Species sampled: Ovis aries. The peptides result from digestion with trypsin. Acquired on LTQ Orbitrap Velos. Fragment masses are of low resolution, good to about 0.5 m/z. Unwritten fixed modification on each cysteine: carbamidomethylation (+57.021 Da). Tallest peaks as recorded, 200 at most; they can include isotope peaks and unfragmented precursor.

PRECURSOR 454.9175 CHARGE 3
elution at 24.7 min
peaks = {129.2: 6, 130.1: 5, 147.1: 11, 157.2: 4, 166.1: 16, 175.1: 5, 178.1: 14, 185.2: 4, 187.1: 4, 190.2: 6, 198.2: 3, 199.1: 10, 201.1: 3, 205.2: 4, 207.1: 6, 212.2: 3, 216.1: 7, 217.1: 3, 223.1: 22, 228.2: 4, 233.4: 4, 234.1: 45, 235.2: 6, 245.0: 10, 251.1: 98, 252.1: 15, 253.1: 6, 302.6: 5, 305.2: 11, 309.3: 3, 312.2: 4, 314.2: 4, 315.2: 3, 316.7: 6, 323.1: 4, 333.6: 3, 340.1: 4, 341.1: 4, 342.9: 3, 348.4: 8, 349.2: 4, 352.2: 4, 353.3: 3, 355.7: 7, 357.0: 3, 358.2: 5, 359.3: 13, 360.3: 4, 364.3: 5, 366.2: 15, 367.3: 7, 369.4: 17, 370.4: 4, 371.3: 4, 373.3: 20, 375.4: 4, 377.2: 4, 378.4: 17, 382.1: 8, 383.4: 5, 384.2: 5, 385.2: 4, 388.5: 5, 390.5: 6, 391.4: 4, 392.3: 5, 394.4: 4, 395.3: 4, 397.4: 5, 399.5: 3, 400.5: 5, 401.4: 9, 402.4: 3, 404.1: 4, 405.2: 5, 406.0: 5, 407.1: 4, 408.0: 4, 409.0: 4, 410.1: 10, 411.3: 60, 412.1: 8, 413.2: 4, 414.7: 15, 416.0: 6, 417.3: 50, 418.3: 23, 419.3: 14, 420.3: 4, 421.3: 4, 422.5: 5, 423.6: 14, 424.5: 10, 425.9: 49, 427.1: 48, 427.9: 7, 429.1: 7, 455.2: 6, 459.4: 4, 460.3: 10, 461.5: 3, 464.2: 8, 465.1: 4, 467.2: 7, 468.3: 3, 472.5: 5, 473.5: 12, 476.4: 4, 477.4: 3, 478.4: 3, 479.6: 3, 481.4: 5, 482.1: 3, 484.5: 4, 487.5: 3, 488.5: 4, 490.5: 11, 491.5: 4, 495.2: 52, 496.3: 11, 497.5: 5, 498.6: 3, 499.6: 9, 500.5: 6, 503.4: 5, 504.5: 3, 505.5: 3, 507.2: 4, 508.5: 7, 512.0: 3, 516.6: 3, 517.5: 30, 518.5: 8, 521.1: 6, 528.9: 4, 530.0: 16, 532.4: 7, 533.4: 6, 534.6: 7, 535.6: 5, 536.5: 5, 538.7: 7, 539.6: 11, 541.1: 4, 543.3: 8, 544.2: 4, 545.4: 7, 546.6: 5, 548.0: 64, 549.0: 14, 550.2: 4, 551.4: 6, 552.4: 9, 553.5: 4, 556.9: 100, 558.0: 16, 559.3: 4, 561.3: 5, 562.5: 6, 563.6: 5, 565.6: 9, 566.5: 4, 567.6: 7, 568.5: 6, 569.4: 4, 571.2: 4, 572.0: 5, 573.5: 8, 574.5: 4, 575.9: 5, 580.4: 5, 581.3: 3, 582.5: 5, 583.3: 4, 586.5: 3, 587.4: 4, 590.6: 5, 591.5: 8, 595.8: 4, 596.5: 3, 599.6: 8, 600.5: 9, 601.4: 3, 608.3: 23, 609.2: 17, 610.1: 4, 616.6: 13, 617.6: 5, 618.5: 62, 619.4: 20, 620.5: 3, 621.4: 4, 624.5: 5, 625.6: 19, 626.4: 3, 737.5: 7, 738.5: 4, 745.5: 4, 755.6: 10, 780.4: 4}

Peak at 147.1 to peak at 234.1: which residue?
They sit 87.0 apart, and that matches serine (S) (residue mass 87.0).

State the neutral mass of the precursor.
Applying (m/z − 1.00728) × 3 yields 1361.731 Da.

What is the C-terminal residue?
K, that is, lysine.

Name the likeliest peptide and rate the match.
1. LHDEIHTVIASK	99%

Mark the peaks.
147.1 y(1), 223.1 a(2), 234.1 y(2), 251.1 b(2), 305.2 y(3), 366.2 b(3), 373.3 b(6)++, 378.4 y(7)++, 414.7 b(7)-H2O++, 417.3 y(11)+++, 423.6 b(7)++, 473.5 b(8)++, 495.2 b(4), 496.3 b(4) isotope, 499.6 y(9)++, 530.0 b(9)++, 556.9 y(10)++, 565.6 b(10)++, 608.3 b(5), 618.5 y(6), 619.4 y(6) isotope, 625.6 y(11)++

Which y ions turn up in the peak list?
y1, y2, y3, y6, y7, y9, y10 and y11.

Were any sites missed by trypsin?
No missed cleavages.

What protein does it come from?
Propionyl-CoA carboxylase subunit alpha (PCCA, A0AC11DP31), residues 588 to 599; the same sequence is also encoded elsewhere (other genes: 1).

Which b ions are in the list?
b2, b3, b4, b5, b6, b7, b8, b9 and b10.